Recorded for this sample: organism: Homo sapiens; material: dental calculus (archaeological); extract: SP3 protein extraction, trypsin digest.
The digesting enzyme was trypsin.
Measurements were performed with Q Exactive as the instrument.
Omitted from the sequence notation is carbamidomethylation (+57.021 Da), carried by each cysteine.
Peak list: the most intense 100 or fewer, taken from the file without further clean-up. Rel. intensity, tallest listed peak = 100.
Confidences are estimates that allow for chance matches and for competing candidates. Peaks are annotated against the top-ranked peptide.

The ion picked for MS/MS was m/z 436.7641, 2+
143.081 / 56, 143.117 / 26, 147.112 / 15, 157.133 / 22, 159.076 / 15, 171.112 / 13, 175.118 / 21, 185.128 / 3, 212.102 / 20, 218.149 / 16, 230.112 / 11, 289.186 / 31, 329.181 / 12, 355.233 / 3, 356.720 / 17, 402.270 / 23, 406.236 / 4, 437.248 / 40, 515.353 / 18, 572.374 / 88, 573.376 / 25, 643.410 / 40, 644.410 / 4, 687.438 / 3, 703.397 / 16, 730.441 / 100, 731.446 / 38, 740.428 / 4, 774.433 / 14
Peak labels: [(147.112, "y1 +K"), (218.149, "y2 +A"), (289.186, "y3 +A"), (402.270, "y4 +I"), (515.353, "y5 +L"), (572.374, "y6 +G"), (643.410, "y7 +A"), (730.441, "y8 +S"), (143.081, "b2 +AA"), (230.112, "b3 +S"), (356.720, "y8-H2O(2+)"), (212.102, "b3-H2O"), (143.117, "GL-CO internal"), (157.133, "IA-CO internal"), (159.076, "AS internal"), (171.112, "GL internal"), (185.128, "IA internal"), (329.181, "SAGL internal"), (355.233, "AGLI internal"), (573.376, "y6 isotope"), (644.410, "y7 isotope"), (731.446, "y8 isotope")]
Peptide matches:
#1 AASAGLIAAK (prob. 99%)
Bond coverage: 8 of 9